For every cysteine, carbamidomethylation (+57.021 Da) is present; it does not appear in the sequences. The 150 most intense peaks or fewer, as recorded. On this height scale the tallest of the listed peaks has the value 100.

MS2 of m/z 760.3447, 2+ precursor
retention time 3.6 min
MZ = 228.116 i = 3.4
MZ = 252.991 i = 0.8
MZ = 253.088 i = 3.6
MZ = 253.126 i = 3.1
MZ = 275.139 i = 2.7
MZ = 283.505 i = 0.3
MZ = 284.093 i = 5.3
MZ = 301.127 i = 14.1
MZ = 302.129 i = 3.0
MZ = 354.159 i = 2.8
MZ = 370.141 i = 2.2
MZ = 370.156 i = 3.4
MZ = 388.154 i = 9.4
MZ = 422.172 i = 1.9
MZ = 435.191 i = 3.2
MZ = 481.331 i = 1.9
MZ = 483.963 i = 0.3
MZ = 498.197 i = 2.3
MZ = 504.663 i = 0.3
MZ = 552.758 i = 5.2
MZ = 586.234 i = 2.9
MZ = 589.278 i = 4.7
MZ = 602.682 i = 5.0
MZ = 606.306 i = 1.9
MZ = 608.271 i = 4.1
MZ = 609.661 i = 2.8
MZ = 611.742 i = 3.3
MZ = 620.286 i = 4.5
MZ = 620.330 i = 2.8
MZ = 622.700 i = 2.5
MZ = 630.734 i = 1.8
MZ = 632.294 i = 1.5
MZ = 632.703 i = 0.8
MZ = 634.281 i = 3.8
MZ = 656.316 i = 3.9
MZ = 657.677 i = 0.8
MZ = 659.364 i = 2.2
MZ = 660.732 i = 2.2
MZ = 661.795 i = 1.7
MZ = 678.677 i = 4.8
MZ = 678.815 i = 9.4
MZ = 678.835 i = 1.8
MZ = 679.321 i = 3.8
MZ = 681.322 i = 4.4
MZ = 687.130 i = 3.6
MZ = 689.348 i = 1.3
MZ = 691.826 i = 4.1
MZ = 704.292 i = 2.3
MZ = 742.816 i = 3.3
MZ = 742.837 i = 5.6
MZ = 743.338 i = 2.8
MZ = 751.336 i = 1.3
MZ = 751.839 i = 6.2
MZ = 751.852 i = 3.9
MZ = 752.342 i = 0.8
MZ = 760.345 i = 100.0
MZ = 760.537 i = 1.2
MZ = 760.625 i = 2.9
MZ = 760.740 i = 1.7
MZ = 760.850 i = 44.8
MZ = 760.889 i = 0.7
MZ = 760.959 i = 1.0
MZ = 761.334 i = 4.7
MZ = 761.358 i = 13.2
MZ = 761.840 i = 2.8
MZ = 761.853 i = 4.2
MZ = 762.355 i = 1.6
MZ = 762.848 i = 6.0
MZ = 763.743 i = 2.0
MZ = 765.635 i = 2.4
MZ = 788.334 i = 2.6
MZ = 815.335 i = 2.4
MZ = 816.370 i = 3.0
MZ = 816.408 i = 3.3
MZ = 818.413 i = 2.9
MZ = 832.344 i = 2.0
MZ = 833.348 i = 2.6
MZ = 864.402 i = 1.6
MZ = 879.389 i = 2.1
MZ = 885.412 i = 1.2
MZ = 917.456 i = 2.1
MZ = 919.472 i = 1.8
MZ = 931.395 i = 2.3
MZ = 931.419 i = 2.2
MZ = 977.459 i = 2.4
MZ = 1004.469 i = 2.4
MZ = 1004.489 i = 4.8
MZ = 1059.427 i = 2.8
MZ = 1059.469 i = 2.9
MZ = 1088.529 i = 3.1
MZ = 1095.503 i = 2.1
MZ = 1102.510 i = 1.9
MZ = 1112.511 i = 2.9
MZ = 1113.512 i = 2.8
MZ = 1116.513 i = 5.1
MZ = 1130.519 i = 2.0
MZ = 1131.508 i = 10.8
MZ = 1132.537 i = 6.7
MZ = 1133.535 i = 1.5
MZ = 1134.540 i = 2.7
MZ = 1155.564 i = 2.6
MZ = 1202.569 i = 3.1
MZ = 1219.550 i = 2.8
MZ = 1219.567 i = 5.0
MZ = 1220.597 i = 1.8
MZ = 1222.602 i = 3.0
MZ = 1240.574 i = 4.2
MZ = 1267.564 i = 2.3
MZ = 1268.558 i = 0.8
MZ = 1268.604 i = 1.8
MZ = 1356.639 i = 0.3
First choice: YHSQSTQVQAHPH (confident)
Modifications: none
Calculated monoisotopic mass: 1518.6964 Da
Precursor mass error: -14.2 ppm
Explained intensity: 45%
Precursor neutral mass: 1518.675 Da
Residues the ladder does not order: P12-H13
Annotated peaks: 760.345 precursor(2+) | 301.127 b2 | 678.815 y12(2+) | 388.154 b3 | 1132.537 y10 | 751.839 precursor-NH3(2+) | 1219.567 y11 | 1004.489 y9 | 589.278 y5 | 634.281 b11(2+) | 679.321 y12(2+) isotope | 370.156 b3-H2O | 816.408 y7 | 253.126 y2 | 1202.569 y11-NH3 | 302.129 b2 isotope | 586.234 b5-NH3 | 1059.469 b9 | 1112.511 b10-H2O | 1113.512 b10-H2O isotope | 815.335 b7-NH3 | 498.197 b4-H2O | 704.292 b6 | 1267.564 b11 | 931.419 b8 | 917.456 y8 | 832.344 b7 | 1130.519 b10 | 1102.510 a10 | 1133.535 y10 isotope | 751.336 precursor-H2O(2+) | 752.342 precursor-NH3(2+) isotope | 1268.558 b11 isotope | 1356.639 y12

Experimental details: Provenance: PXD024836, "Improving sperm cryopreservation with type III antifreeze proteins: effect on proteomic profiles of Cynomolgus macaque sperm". Protein cleavage by trypsin. Acquisition was done on timsTOF Pro.